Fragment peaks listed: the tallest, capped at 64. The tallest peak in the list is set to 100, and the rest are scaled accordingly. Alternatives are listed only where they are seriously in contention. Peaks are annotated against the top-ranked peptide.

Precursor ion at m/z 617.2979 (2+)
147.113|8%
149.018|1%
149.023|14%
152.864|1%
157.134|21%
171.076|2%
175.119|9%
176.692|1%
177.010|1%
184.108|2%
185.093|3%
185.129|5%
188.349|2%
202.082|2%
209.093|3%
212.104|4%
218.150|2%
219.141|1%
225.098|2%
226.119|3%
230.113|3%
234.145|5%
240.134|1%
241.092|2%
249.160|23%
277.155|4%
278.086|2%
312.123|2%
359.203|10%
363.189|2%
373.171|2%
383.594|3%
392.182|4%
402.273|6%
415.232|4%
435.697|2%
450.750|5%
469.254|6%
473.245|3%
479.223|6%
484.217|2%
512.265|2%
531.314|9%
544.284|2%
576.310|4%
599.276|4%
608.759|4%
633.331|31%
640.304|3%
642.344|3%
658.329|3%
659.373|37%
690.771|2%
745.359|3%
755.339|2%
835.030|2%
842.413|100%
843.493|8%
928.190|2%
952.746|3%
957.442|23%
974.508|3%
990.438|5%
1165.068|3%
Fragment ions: 175.12 = y1 +R, 359.20 = y3 +PS, 473.25 = y4 +N, 544.28 = y5 +A, 658.33 = y6 +N, 745.36 = y7 +S, 842.41 = y8 +P, 957.44 = y9 +D, 479.22 = y9 2+, 277.16 = b2 +LY, 392.18 = b3 +D, 249.16 = a2, 184.11 = internal NP-CO, 185.09 = internal PS, 202.08 = internal SN, 212.10 = internal NP, 484.22 = internal PSNAN
Call: LYDPSNANPSR (prob. 0.99)
Calculated mass: 1232.5786 Da | Precursor error: +2.2 ppm | Matched intensity: 46% | Cleavages seen: 8 of 10 | Organism: Mus musculus | Observed mass: 1232.581 Da

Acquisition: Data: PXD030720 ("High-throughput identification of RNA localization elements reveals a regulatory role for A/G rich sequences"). Sample organism: Mus musculus. Sample details: material: RNA pull-down eluate from differentiated neuronal cell lysate; extract: desthiobiotinylated RNA affinity purification. Peptides were produced with trypsin as the protease. Acquisition was done on Q Exactive HF. Peaks come from MaxQuant's processed lists, in which most multiply charged fragments are given as 1+.